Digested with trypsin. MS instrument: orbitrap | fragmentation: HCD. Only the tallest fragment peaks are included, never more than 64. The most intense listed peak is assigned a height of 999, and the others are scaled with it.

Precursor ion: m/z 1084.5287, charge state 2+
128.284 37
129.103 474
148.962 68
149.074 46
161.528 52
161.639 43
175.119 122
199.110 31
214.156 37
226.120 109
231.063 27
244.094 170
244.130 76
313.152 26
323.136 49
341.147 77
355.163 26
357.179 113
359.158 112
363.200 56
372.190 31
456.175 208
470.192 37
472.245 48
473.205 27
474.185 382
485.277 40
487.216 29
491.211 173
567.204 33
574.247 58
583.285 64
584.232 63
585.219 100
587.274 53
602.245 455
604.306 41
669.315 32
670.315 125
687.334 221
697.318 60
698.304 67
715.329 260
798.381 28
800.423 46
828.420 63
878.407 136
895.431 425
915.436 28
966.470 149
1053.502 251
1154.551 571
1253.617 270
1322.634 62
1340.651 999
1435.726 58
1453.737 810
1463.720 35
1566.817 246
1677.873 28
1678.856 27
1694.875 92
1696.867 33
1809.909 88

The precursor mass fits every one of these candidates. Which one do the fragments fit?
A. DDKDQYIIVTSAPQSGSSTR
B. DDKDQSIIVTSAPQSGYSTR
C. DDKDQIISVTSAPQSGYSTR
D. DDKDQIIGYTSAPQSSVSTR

The answer is DDKDQIISVTSAPQSGYSTR, option C.

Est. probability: 99%
Fragment matches:
175.12	y1
363.20	y3
583.29	y5
670.32	y6
798.38	y7
895.43	y8
966.47	y9
1053.50	y10
1154.55	y11
1253.62	y12
1340.65	y13
1453.74	y14
1566.82	y15
1694.88	y16
1809.91	y17
231.06	b2
359.16	b3
474.19	b4
602.25	b5
715.33	b6
828.42	b7
878.41	y8-NH3
1322.63	y13-H2O
1435.73	y14-H2O
341.15	b3-H2O
456.18	b4-H2O
584.23	b5-H2O
585.22	b5-NH3
697.32	b6-H2O
698.30	b6-NH3
574.25	a5
687.33	a6
800.42	a7
226.12	internal-PQ
244.09	internal-DQ
244.13	internal-DK
313.15	internal-PQS
357.18	internal-DQI
372.19	internal-KDQ
485.28	internal-KDQI
487.22	internal-DKDQ